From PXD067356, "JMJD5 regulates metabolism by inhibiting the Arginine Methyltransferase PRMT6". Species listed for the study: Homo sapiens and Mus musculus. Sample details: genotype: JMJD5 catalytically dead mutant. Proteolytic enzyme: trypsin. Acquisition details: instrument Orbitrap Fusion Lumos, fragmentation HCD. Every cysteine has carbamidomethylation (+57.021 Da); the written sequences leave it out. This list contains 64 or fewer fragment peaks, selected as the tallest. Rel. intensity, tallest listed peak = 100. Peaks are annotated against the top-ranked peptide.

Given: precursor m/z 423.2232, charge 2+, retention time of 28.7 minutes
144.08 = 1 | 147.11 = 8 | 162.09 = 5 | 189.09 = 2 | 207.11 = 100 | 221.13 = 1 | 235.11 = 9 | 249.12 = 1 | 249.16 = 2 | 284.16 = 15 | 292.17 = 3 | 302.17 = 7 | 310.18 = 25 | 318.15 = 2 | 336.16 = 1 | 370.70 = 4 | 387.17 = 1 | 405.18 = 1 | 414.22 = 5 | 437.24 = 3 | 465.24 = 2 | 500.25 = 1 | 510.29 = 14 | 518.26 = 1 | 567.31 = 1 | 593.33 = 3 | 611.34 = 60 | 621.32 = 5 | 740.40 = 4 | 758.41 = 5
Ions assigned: y1 at 147.11 | y2 at 310.18 | y4 at 510.29 | y5 at 611.34 | y6 at 758.41 | b2 at 235.11 | b3 at 336.16 | y2-H2O at 292.17 | y5-H2O at 593.33 | y6-H2O at 740.40 | y6-H2O(2+) at 370.70 | b3-H2O at 318.15 | b4-H2O at 405.18 | b5-H2O at 518.26 | a2 at 207.11 | parent-H2O(2+) at 414.22 | internal-TS at 189.09 | internal-FT-CO at 221.13 | internal-FT at 249.12 | internal-TSL-H2O at 284.16 | internal-TSL at 302.17 | internal-TSLY at 465.24
Top candidate: SFTSLYK, firm, 99%
Mods: none; Formula: C40H60N8O12; Theoretical neutral mass: 844.4331 Da; Share of listed intensity explained: 93%; Bond coverage: 5 of 6; Order taken from the database: S4-L5